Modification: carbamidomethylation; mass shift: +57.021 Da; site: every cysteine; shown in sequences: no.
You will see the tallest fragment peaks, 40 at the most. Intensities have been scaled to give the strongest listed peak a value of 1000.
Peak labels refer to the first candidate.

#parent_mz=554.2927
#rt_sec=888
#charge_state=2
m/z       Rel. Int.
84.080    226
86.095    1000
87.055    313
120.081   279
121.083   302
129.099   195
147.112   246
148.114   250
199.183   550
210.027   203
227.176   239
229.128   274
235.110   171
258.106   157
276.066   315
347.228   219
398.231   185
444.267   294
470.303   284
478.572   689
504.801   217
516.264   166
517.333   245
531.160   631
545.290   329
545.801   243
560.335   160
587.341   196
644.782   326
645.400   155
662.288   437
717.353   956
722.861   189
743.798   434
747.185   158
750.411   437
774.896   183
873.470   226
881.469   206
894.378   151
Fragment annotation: y1 +K at 147.112 | y3 +SL at 347.228 | y6 +LQG at 645.400 | y8 +NN at 873.470 | b2 +FS at 235.110 | p-H2O++ at 545.290 | Imm-K-NH3 at 84.080 | Imm-L/I at 86.095 | Imm-N at 87.055 | Imm-F at 120.081
ID: FSNNLQGSLK
Certainty: fairly confident, 90%
Next best: none close
Elemental formula: C48H78N14O16
Precursor mass error: -1.1 ppm
Share of listed intensity explained: 25%
Cleavages seen: 4 of 9
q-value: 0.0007
Precursor neutral mass: 1106.571 Da
Order taken from the database: F1-S2, L5-G7, S8-L9

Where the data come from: For digestion, trypsin was used. Peptides were fragmented with CID.